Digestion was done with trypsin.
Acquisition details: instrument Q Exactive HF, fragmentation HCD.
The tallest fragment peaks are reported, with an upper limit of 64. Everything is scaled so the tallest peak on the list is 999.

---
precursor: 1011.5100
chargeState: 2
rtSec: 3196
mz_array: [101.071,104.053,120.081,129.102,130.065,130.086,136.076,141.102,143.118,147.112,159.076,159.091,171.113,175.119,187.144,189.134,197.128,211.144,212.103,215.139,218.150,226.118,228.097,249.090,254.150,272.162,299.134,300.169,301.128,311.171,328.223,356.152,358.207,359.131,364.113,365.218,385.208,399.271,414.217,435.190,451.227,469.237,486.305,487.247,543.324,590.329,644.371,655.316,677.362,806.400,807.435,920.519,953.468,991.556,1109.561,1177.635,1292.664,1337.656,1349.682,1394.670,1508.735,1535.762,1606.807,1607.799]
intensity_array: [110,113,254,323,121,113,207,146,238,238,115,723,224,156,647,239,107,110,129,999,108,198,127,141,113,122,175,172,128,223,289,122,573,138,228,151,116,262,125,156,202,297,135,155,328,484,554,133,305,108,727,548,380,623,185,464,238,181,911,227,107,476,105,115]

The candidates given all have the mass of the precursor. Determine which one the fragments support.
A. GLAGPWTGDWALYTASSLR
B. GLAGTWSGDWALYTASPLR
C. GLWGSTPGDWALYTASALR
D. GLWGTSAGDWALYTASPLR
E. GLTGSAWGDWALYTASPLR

Option E.

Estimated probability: 0.99
Peak annotations:
175.119  y1 +R
543.324  y5
644.371  y6 +T
807.435  y7 +Y
920.519  y8 +L
991.556  y9 +A
1177.635  y10 +W
1292.664  y11 +D
1349.682  y12 +G
1535.762  y13 +W
1606.807  y14 +A
171.113  b2 +GL
272.162  b3 +T
487.247  b6 +GSA
254.150  b3-H2O
311.171  b4-H2O
469.237  b6-H2O
655.316  b7-H2O
143.118  a2
159.076  int(TG)
187.144  int(LT-CO)
197.128  int(LT-H2O)
211.144  int(PL)
215.139  int(LT)
136.076  Imm-Y
159.091  Imm-W
1607.799  y14+i